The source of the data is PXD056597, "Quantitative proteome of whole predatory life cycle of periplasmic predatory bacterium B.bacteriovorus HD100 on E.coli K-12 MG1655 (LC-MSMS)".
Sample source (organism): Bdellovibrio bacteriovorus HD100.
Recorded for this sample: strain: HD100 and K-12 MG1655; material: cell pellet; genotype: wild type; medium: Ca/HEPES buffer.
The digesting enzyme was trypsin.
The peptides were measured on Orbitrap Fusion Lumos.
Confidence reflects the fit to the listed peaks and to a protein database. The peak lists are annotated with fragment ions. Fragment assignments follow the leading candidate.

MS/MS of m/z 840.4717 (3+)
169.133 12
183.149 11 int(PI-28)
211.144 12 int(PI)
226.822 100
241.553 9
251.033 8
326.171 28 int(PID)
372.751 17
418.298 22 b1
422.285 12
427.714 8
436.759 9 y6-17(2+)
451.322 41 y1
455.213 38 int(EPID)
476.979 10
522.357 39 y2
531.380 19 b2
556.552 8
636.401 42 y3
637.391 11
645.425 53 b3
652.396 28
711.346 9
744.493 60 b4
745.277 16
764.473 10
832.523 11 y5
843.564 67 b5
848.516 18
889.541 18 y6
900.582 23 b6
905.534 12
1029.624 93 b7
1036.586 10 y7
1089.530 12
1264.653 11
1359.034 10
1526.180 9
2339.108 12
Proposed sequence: [+304.2071]-IINVVGEPIDEM[+15.9949]GPVNAK[+304.2071]
Probability correct: 99%
Calculated monoisotopic mass: 2518.3962 Da
Error: -1.2 ppm
Backbone bonds with an ion: 13 of 17
Source protein: ATP synthase subunit beta (atpD, Q6MGM7)
Protein positions: 93-110
Precursor neutral mass: 2518.393 Da